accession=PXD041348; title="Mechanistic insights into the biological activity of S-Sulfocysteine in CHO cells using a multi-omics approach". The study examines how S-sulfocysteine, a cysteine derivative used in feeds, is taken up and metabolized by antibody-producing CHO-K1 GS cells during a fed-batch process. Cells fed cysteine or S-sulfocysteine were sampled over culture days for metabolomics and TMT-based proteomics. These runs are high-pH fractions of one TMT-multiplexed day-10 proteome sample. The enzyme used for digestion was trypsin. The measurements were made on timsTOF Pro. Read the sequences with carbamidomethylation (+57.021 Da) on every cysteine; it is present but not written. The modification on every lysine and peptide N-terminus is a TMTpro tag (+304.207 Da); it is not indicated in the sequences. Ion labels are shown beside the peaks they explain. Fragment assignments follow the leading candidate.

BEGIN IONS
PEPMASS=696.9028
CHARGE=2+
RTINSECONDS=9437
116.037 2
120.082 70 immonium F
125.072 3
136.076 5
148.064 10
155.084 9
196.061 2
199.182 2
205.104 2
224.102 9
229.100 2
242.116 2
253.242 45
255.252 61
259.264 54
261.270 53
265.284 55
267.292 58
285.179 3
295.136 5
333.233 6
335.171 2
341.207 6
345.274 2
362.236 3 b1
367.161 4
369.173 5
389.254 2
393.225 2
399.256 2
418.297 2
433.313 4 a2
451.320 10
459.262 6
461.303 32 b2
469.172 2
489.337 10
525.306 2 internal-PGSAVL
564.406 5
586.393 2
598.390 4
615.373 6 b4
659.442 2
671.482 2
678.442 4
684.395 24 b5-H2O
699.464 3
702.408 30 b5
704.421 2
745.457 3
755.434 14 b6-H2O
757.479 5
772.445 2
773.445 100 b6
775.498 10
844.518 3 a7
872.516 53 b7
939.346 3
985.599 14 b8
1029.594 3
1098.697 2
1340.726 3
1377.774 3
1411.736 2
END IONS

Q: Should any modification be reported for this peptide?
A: No reportable modification.

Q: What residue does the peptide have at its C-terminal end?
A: E, glutamate.

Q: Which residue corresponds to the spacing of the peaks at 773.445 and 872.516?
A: gap=99.071; residue=valine (V); residue mass=99.068

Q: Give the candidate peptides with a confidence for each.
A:
* GVPGSAVLLFE: almost certain, 99%